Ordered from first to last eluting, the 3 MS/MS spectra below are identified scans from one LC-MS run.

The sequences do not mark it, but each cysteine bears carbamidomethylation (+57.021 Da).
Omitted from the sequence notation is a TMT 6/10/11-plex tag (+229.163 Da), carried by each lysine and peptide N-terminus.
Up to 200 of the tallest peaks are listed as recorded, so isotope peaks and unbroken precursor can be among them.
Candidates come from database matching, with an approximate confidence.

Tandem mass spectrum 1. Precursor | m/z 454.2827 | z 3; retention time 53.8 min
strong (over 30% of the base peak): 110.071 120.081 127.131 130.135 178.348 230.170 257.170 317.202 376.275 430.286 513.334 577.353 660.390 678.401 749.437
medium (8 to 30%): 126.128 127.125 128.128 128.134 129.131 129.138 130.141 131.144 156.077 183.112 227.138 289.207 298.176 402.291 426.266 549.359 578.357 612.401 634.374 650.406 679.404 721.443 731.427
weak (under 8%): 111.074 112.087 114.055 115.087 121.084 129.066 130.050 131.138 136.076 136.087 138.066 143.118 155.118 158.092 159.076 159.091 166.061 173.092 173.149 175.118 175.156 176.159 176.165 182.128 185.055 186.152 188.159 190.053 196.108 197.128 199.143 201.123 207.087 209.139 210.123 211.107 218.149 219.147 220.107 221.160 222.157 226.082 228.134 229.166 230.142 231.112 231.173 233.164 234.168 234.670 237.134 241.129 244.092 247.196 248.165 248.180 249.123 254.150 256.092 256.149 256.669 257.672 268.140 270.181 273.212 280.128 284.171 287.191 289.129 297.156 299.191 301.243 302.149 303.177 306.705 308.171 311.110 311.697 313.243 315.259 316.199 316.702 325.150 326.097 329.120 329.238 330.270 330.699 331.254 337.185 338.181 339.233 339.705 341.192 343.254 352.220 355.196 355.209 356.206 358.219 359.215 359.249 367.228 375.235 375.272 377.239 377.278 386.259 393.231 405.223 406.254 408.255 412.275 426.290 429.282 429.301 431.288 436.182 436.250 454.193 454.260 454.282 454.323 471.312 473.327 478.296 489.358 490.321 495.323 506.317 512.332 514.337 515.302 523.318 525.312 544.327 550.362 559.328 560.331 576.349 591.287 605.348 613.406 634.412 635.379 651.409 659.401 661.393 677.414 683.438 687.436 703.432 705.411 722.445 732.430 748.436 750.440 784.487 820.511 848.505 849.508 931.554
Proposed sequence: SLFTAVHK, high, 99%
Elemental formula: C58[13C]8H107N13[15N]2O15
Explained intensity: 74%
Species: Homo sapiens
Peak labels:
* 110.071 = immonium H
* 111.074 = immonium H iso1
* 120.081 = immonium F
* 121.084 = immonium F iso1
* 126.128 = tag reporter
* 127.125 = tag reporter
* 127.131 = tag reporter
* 128.128 = tag reporter
* 128.134 = tag reporter
* 129.131 = tag reporter
* 129.138 = tag reporter
* 130.135 = tag reporter
* 130.141 = tag reporter
* 131.138 = tag reporter
* 131.144 = tag reporter
* 173.092 = internal-TA
* 209.139 = internal-VH-CO
* 230.170 = cleaved tag
* 231.112 = internal-FT-H2O
* 231.173 = cleaved tag iso1
* 237.134 = internal-VH
* 249.123 = internal-FT
* 257.170 = y2^2
* 257.672 = y2^2 iso1
* 289.207 = a1
* 306.705 = y3^2
* 308.171 = internal-AVH
* 317.202 = b1
* 359.249 = y1-NH3
* 376.275 = y1
* 377.278 = y1 iso1
* 402.291 = a2
* 412.275 = b2-H2O
* 430.286 = b2
* 431.288 = b2 iso1
* 454.282 = precursor^3
* 495.323 = y2-H2O
* 513.334 = y2
* 514.337 = y2 iso1
* 549.359 = a3
* 550.362 = a3 iso1
* 577.353 = b3
* 578.357 = b3 iso1
* 612.401 = y3
* 613.406 = y3 iso1
* 650.406 = a4
* 651.409 = a4 iso1
* 660.390 = b4-H2O
* 661.393 = b4-H2O iso1
* 678.401 = b4
* 679.404 = b4 iso1
* 683.438 = y4
* 721.443 = a5
* 722.445 = a5 iso1
* 731.427 = b5-H2O
* 732.430 = b5-H2O iso1
* 749.437 = b5
* 750.440 = b5 iso1
* 784.487 = y5
* 820.511 = a6
* 848.505 = b6
* 849.508 = b6 iso1
* 931.554 = y6

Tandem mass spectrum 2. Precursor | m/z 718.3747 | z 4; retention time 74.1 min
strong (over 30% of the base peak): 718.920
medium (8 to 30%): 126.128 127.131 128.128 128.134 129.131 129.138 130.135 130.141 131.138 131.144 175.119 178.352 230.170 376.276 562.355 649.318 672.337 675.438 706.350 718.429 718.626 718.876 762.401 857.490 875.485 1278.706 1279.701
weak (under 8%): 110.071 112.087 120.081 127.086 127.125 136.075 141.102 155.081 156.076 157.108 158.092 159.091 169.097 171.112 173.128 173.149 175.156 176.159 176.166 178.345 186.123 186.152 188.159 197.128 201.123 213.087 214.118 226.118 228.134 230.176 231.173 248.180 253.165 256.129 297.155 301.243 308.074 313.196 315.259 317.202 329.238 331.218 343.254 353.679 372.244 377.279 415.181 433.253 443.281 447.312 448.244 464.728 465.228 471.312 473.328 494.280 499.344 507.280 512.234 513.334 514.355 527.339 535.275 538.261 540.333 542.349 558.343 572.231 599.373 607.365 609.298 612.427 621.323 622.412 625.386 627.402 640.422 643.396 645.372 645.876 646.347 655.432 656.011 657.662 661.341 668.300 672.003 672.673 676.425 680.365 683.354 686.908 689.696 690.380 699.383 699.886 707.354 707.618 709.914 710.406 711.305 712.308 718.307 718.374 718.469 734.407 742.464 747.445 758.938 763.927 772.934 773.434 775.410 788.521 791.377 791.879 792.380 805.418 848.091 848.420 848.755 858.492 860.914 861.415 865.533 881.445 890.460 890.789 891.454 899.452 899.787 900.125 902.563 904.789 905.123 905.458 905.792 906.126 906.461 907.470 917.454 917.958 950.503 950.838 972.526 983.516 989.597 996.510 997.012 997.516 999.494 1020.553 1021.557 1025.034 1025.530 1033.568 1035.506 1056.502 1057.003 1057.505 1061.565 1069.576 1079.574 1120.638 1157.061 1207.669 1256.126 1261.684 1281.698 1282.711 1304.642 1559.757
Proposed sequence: VNVTVDYIRPASPATETVPAFSER + a sodium ion in place of a proton (+21.982 Da) (site open), fairly high, 90%
Peak labels:
* 112.087 = immonium R-NH3
* 120.081 = immonium F
* 126.128 = tag reporter
* 127.125 = tag reporter
* 127.131 = tag reporter
* 128.128 = tag reporter
* 128.134 = tag reporter
* 129.131 = tag reporter
* 129.138 = tag reporter
* 130.135 = tag reporter
* 130.141 = tag reporter
* 131.138 = tag reporter
* 131.144 = tag reporter
* 136.075 = immonium Y
* 157.108 = y1-H2O
* 158.092 = y1-NH3
* 175.119 = y1
* 230.170 = cleaved tag
* 231.173 = cleaved tag iso1
* 256.129 = internal-PAS
* 301.243 = a1
* 329.238 = b1
* 353.679 = y6^2
* 433.253 = internal-YIR
* 443.281 = b2
* 514.355 = a3
* 538.261 = y4
* 542.349 = b3
* 609.298 = y5
* 625.386 = b4-H2O
* 643.396 = b4
* 645.372 = b9^2
* 645.876 = b9^2 iso1
* 672.003 = y18^3
* 672.337 = y18^3 iso1
* 672.673 = y18^3 iso2
* 706.350 = y6
* 707.354 = y6 iso1
* 718.374 = precursor^4
* 742.464 = b5
* 763.927 = b12-H2O^2
* 772.934 = b12^2
* 773.434 = b12^2 iso1
* 791.377 = y15^2
* 791.879 = y15^2 iso1
* 792.380 = y15^2 iso2
* 805.418 = y7
* 848.091 = y23^3
* 857.490 = b6
* 858.492 = b6 iso1
* 860.914 = y16-NH3^2
* 861.415 = y16-NH3^2 iso1
* 917.454 = y17-NH3^2
* 917.958 = y17-NH3^2 iso1
* 1020.553 = b7
* 1021.557 = b7 iso1
* 1025.034 = b17-NH3^2
* 1025.530 = b17-NH3^2 iso1
* 1056.502 = y19-NH3^2
* 1057.003 = y19-NH3^2 iso1
* 1057.505 = y19-NH3^2 iso2

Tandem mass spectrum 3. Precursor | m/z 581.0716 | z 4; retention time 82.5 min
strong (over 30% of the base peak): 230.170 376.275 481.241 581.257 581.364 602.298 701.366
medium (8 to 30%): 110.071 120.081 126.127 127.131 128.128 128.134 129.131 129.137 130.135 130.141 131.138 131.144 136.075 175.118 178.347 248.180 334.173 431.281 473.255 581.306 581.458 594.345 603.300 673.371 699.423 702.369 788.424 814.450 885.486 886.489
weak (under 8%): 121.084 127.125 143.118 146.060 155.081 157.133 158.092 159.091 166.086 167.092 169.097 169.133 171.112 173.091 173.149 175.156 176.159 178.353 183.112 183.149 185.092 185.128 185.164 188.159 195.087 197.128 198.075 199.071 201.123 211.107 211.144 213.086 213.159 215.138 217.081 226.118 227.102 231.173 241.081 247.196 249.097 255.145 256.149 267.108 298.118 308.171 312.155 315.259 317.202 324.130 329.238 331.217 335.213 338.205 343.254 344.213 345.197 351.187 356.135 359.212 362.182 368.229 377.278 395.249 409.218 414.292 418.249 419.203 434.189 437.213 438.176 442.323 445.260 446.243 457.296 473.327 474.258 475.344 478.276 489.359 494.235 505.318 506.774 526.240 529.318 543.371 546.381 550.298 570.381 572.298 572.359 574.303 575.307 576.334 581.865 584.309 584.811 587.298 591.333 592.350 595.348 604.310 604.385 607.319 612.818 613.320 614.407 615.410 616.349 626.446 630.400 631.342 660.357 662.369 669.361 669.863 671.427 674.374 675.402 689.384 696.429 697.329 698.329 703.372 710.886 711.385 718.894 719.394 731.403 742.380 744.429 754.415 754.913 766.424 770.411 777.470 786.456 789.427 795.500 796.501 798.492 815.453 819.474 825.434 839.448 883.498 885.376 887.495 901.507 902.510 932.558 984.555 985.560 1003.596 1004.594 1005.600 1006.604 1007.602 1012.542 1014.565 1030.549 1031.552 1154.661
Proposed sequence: NEEVLAVLGHELGHW(diox)K, fairly high, 90%
Elemental formula: C99[13C]8H167N25[15N]2O30
Explained intensity: 45%
Peak labels:
* 110.071 = immonium H
* 126.127 = tag reporter
* 127.125 = tag reporter
* 127.131 = tag reporter
* 128.128 = tag reporter
* 128.134 = tag reporter
* 129.131 = tag reporter
* 129.137 = tag reporter
* 130.135 = tag reporter
* 130.141 = tag reporter
* 131.138 = tag reporter
* 131.144 = tag reporter
* 159.091 = immonium W
* 230.170 = cleaved tag
* 231.173 = cleaved tag iso1
* 308.171 = internal-LGH
* 324.130 = internal-GHE
* 344.213 = b1
* 376.275 = y1
* 377.278 = y1 iso1
* 437.213 = internal-LGHE
* 445.260 = a2
* 473.255 = b2
* 474.258 = b2 iso1
* 506.774 = y6-H2O^2
* 526.240 = internal-LGHW(diox)
* 574.303 = a3
* 575.307 = a3 iso1
* 576.334 = y2-H2O
* 584.309 = y7^2
* 584.811 = y7^2 iso1
* 594.345 = y2
* 595.348 = y2 iso1
* 602.298 = b3
* 603.300 = b3 iso1
* 604.310 = b3 iso2
* 612.818 = y8^2
* 613.320 = y8^2 iso1
* 660.357 = y9-H2O^2
* 669.361 = y9^2
* 669.863 = y9^2 iso1
* 673.371 = a4
* 674.374 = a4 iso1
* 701.366 = b4
* 702.369 = b4 iso1
* 703.372 = b4 iso2
* 710.886 = b11^2
* 711.385 = b11^2 iso1
* 718.894 = y10^2
* 719.394 = y10^2 iso1
* 731.403 = y3
* 754.415 = y11^2
* 754.913 = y11^2 iso1
* 770.411 = y4-H2O
* 786.456 = a5
* 788.424 = y4
* 789.427 = y4 iso1
* 814.450 = b5
* 815.453 = b5 iso1
* 885.486 = b6
* 886.489 = b6 iso1
* 887.495 = b6 iso2
* 901.507 = y5
* 902.510 = y5 iso1
* 984.555 = b7
* 985.560 = b7 iso1
* 1012.542 = y6-H2O
* 1030.549 = y6
* 1031.552 = y6 iso1
* 1154.661 = b9

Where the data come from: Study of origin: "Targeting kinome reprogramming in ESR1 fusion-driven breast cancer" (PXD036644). The study's record names Homo sapiens and Mus musculus. Digestion protease: trypsin. The mass spectrometer used was LTQ Orbitrap, with HCD as the fragmentation method.